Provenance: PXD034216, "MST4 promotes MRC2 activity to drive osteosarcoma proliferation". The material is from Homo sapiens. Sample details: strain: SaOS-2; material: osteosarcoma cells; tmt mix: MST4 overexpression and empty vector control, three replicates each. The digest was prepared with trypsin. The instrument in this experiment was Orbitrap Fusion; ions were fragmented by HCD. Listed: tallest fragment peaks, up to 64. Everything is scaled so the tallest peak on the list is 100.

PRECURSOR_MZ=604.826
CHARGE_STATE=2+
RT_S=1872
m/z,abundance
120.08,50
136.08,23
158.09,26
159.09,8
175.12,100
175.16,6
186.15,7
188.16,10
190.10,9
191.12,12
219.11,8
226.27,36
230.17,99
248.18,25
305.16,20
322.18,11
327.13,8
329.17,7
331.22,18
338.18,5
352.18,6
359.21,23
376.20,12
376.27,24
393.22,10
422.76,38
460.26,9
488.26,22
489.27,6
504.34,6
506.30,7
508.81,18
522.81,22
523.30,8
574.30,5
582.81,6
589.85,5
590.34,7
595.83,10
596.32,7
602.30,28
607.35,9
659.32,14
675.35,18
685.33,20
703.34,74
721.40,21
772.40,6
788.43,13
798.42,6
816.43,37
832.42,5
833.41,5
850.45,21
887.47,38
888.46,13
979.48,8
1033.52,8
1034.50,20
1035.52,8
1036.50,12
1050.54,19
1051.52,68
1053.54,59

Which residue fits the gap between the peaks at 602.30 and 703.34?
Here the gap is 101.04, a match for threonine (T) with its residue mass of 101.05.

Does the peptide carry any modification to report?
Yes. Reportable: a TMT 6/10/11-plex tag on the N-terminus.

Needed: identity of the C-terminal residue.
Arginine, symbol R.

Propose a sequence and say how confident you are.
(+229.16)-EENTIAFR, probability 99%

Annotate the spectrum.
imm. F	120.08
y1-NH3+	158.09
y1+	175.12
internal AF-CO	191.12
internal AF	219.11
whole tag	230.17
y2-NH3+	305.16
y2+	322.18
a1+	331.22
b1+	359.21
y3-NH3+	376.20
y3+	393.22
a2+	460.26
b2+	488.26
y4-NH3+	489.27
y4+	506.30
a3+	574.30
p-H2O++	595.83
p-NH3++	596.32
b3+	602.30
y5+	607.35
a4+	675.35
b4-H2O+	685.33
b4+	703.34
y6+	721.40
a5+	788.43
b5-H2O+	798.42
b5+	816.43
y7-H2O+	832.42
y7-NH3+	833.41
y7+	850.45
b6+	887.47

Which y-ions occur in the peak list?
y1, y2, y3, y4, y5, y6 and y7.

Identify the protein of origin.
Mucolipin-1 (MCOLN1, Q9GZU1), residues 95 to 102.

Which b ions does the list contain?
b1, b2, b3, b4, b5 and b6.

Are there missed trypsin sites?
No site was missed.